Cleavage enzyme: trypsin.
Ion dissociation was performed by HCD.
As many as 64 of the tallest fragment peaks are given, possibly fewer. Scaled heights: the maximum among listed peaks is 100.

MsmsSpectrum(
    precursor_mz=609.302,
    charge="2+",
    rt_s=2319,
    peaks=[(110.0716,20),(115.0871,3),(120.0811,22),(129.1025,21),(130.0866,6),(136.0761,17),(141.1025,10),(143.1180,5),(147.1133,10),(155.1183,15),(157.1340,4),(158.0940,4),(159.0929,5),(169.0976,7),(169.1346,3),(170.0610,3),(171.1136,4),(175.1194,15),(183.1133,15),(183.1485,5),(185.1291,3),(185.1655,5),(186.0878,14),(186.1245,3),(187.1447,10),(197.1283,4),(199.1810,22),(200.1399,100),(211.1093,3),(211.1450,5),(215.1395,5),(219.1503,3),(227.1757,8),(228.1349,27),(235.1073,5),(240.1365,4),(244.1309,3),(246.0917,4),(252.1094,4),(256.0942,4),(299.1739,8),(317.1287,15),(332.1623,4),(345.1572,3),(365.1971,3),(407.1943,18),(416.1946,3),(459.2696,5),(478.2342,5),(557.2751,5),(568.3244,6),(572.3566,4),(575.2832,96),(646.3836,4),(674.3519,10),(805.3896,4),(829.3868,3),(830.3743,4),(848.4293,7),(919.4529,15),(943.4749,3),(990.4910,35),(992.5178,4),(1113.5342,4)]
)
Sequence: NIANMVPAYD[-18.0106]K (fairly high)
Chemical formula: C54H84N14O16S; Monoisotopic mass: 1216.5910 Da; Matched intensity: 64%; Bonds covered: 9 of 10; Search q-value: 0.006; Neutral mass: 1216.589 Da
Identified fragments:
- y1, 147.11
- y2, 244.13
- y3, 407.19
- y4, 478.23
- y5, 575.28
- y6, 674.35
- y7, 805.39
- y9, 990.49
- b2, 228.13
- b3, 299.17
- y1-H2O, 129.10
- y1-NH3, 130.09
- y5-H2O, 557.28
- b2-NH3, 211.11
- a2, 200.14
- PA-CO internal, 141.10
- IA-CO internal, 157.13
- AN-CO internal, 158.09
- PA internal, 169.10
- VP-CO internal, 169.13
- IA internal, 185.13
- AN internal, 186.09
- VP internal, 197.13
- AY internal, 235.11
- NM internal, 246.09
- ANM internal, 317.13
- PAY internal, 332.16
- ANMV internal, 416.19
- imm Y, 136.08